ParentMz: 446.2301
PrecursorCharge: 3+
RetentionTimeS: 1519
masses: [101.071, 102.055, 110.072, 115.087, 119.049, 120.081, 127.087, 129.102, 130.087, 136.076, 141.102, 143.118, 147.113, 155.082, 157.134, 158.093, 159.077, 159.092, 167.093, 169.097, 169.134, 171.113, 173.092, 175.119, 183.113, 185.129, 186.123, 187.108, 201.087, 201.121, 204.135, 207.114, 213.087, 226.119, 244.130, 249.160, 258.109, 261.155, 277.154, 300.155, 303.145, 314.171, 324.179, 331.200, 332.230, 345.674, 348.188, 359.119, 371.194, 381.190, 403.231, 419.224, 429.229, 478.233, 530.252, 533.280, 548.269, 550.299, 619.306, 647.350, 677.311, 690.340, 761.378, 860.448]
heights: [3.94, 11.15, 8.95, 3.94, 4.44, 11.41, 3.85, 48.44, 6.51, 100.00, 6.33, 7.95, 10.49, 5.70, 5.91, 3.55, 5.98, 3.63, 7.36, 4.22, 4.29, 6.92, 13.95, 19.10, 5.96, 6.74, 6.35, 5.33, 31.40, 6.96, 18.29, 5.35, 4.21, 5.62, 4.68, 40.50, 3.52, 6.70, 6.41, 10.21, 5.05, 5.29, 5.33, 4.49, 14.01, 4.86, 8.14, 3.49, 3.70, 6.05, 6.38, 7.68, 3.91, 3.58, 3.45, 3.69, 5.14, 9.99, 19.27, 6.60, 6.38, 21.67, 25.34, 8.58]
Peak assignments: 102.055 -> imm. E | 129.102 -> y(1)-H2O | 130.087 -> y(1)-NH3 | 136.076 -> imm. Y | 143.118 -> int. VA-CO | 147.113 -> y(1) | 157.134 -> int. LA-CO | 171.113 -> int. VA | 173.092 -> int. AE-CO | 185.129 -> int. LA | 201.087 -> int. AE | 249.160 -> a(2) | 277.154 -> b(2) | 300.155 -> int. AEV | 314.171 -> int. LAE | 332.230 -> y(2) | 345.674 -> y(6)^2 | 348.188 -> b(3) | 359.119 -> int. AGDD | 371.194 -> int. AEVA | 381.190 -> y(7)^2 | 619.306 -> y(5) | 647.350 -> b(6) | 690.340 -> y(6) | 761.378 -> y(7) | 860.448 -> y(8)
Top hit: YLAEVAAGDDK[Carbamidomethyl]K (60%) or YLAEVAAGDDKK[Carbamidomethyl] (10%)

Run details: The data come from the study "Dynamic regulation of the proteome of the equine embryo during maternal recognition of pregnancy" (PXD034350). The sample originates from Equus caballus. Embryo samples concentrated on 10K Amicon filters, short SDS-PAGE, in-gel reduction, alkylation, LysC and trypsin digestion; nano-LC on a 50 cm C18 EasySpray column coupled to a Q Exactive HF-X, data-dependent acquisition, MaxQuant analysis. Experimental condition: material: embryo (conceptus). The protease used was trypsin. Fragment ions were generated by HCD.